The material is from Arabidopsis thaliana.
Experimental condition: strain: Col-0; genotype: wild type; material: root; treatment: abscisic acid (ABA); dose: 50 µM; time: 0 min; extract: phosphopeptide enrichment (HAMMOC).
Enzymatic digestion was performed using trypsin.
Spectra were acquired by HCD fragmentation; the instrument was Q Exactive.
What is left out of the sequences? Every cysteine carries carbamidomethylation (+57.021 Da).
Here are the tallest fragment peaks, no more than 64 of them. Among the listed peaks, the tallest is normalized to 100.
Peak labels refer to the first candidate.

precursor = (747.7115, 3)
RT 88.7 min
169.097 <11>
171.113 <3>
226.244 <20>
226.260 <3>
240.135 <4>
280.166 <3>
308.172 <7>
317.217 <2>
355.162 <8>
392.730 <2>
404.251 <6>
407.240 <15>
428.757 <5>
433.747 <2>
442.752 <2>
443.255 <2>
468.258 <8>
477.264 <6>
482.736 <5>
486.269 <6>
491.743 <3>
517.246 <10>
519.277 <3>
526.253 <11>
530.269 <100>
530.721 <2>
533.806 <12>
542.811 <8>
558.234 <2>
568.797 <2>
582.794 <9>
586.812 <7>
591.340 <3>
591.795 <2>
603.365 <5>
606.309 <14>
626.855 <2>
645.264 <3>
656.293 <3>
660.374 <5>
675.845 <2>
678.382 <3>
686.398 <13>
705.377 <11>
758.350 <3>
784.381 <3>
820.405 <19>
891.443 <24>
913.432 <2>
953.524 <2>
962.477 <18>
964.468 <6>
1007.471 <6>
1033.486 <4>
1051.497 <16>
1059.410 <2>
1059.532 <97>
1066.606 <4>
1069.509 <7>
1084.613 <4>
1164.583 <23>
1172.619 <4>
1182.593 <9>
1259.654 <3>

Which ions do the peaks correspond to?
y3 +GLK 317.217
y4 +S 404.251
y5 +D 519.277
y6 +S 606.309
y7 +V 705.377
y8 +D 820.405
y9 +A 891.443
y10 +A 962.477
y11 +P 1059.532
y11 2+ 530.269
y12 +L 1172.619
y12 2+ 586.812
y13 +S 1259.654
b2 +VA 171.113
b3 +H 308.172
b4 +V 407.240
b6 +PV 603.365
b7 +T(ph) 784.381
b9 2+ +PT 491.743
b10 +S 1069.509
b11 +L 1182.593
b11 2+ 591.795
b13 2+ +PA 675.845
b7-H3PO4 686.398
b9-H2O 964.468
b9-H3PO4 2+ 442.752
b9-H2O 2+ 482.736
b10-H2O 1051.497
b10-H3PO4 2+ 486.269
b10-H2O 2+ 526.253
b11-H3PO4 1084.613
b11-H2O 1164.583
b11-H3PO4 2+ 542.811
b11-H2O 2+ 582.794
b12-H3PO4 2+ 591.340
b13-H3PO4 2+ 626.855
int(PA) 169.097
int(PAA) 240.135
int(PAAD) 355.162
b9-H3PO4 2+ isotope 443.255

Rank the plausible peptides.
VAHVPVT(ph)PTSLPAADVSDSGLK
Confidence: almost certain, 99%

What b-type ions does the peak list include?
b2, b3, b4, b6, b7, b9, b10, b11 and b13.

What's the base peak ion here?
Assignment for m/z 530.269: y11 2+, i.e. the last 11 residues (PAADVSDSGLK), charge 2+.